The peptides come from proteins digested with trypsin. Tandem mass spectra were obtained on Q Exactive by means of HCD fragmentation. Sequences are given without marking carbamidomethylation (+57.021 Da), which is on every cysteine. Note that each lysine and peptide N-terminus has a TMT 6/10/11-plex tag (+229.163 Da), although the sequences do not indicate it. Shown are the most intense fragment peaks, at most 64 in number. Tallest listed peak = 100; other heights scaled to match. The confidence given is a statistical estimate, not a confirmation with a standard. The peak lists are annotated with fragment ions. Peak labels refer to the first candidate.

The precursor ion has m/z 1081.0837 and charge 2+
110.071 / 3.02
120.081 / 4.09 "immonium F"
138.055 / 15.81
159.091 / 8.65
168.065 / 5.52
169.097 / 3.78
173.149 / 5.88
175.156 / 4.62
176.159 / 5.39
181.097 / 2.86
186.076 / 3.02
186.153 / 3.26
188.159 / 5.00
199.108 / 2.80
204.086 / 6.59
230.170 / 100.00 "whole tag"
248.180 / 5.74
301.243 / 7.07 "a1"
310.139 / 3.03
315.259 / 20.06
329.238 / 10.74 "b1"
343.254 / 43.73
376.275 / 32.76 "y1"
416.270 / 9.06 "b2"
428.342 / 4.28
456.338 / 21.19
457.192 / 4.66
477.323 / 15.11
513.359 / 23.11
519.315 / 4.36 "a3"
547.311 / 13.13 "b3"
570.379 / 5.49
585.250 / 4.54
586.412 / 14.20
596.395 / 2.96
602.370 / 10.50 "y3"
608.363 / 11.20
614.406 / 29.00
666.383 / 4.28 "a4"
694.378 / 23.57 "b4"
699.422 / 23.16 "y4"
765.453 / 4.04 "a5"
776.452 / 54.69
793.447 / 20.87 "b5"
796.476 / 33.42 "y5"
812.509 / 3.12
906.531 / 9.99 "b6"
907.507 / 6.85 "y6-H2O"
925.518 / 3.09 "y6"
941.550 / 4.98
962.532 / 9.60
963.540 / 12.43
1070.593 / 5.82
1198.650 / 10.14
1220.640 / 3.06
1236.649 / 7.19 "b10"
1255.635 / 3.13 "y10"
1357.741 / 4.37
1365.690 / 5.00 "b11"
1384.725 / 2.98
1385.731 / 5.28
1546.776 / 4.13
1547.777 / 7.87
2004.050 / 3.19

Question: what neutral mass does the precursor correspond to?
The value is 2160.153 Da, the product of (m/z − 1.00728) and 2.

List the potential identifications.
VSMFVLGTGDEPPPEK 99%